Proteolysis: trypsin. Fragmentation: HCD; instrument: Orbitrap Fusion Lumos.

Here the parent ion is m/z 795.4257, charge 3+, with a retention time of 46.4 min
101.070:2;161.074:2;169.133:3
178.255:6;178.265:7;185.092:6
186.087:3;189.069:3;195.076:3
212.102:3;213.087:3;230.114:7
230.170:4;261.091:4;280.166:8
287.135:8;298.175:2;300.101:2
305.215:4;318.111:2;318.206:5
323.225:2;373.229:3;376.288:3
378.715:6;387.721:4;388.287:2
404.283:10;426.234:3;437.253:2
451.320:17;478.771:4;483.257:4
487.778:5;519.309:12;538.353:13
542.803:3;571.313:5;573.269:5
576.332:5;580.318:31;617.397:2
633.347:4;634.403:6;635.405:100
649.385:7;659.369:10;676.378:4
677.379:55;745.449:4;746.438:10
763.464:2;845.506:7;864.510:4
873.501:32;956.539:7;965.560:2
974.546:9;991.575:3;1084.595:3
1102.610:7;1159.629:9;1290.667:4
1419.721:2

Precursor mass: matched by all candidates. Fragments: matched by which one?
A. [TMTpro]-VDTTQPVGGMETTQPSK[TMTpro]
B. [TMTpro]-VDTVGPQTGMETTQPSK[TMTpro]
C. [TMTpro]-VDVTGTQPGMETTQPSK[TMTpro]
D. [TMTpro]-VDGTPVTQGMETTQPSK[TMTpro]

[TMTpro]-VDGTPVTQGMETTQPSK[TMTpro], candidate D. The matched b and y ions number 13 for A, 14 for B, 13 for C and 17 for D.

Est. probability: 0.99
Explained peaks:
  101.070 immonium Q
  161.074 internal GM-CO
  185.092 internal PS
  186.087 internal QG
  189.069 internal GM
  212.102 internal TQ-H2O
  230.114 internal TQ
  261.091 internal ME
  280.166 internal TPV-H2O
  287.135 internal TQG
  298.175 internal TPV
  300.101 internal GME-H2O
  305.215 intact tag
  318.111 internal GME
  318.206 y3 2+
  373.229 y4-H2O 2+
  376.288 a1
  404.283 b1
  426.234 internal PVTQ
  451.320 y1
  483.257 internal PVTQG
  519.309 b2
  538.353 y2
  576.332 b3
  617.397 y3-H2O
  635.405 y3
  649.385 a4
  659.369 b4-H2O
  677.379 b4
  745.449 y4-H2O
  746.438 y4-NH3
  763.464 y4
  845.506 a6
  864.510 y5
  873.501 b6
  956.539 b7-H2O
  965.560 y6
  974.546 b7
  1084.595 b8-H2O
  1102.610 b8
  1159.629 b9
  1290.667 b10
  1419.721 b11